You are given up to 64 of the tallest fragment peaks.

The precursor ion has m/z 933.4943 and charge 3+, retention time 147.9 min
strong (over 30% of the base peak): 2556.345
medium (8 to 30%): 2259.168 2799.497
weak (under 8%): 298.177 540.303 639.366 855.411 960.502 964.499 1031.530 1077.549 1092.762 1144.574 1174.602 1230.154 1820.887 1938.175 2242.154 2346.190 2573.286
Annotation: 964.50 = y8; 960.50 = y19++; 2259.17 = y22 +PEL; 2346.19 = y23 +S; 1230.15 = y24++ +L; 2556.35 = y25 +P; 540.30 = b5; 2242.15 = y22-NH3; 298.18 = int(PLS)
ID: IEPLSPELVAAASAVADSLPFDKQTTK, low, 60%
Measured neutral mass: 2797.461 Da

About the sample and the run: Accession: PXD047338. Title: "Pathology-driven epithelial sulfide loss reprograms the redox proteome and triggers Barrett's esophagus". The origin of the sample is Homo sapiens. The sample: material: esophageal biopsy. The digestion used trypsin. The instrument in this experiment was timsTOF Pro 2.